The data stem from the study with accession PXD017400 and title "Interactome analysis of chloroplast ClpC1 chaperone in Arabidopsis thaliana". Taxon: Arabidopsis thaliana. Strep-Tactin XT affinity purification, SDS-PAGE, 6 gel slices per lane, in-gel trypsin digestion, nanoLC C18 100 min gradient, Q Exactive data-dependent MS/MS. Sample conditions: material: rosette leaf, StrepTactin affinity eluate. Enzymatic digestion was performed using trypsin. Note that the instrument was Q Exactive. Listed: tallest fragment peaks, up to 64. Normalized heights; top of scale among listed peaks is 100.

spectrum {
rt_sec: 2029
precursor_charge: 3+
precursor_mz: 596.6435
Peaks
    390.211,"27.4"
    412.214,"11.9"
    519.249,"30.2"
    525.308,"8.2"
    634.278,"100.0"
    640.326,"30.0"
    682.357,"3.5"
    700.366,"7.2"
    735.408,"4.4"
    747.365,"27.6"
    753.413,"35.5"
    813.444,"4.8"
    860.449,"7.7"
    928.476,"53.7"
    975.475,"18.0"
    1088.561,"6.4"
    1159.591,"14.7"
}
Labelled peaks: 634.278 -> y6, 928.476 -> b8, 519.249 -> y5, 640.326 -> internal-PDKAID, 747.365 -> y7, 390.211 -> y4, 975.475 -> y9, 1159.591 -> y11, 860.449 -> y8, 700.366 -> b6, 1088.561 -> y10, 813.444 -> b7, 682.357 -> b6-H2O
Interpretation: [Formyl]-FLPDKAIDLIDEAGSR - 85%; else other - 15%
PTMs: formylation on the N-terminus
Molecular formula: C79H126N20O27
Monoisotopic mass: 1786.9101 Da
Bonds covered: 8 of 15
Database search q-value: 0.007
Order taken from the database: F1-K5, A13-R16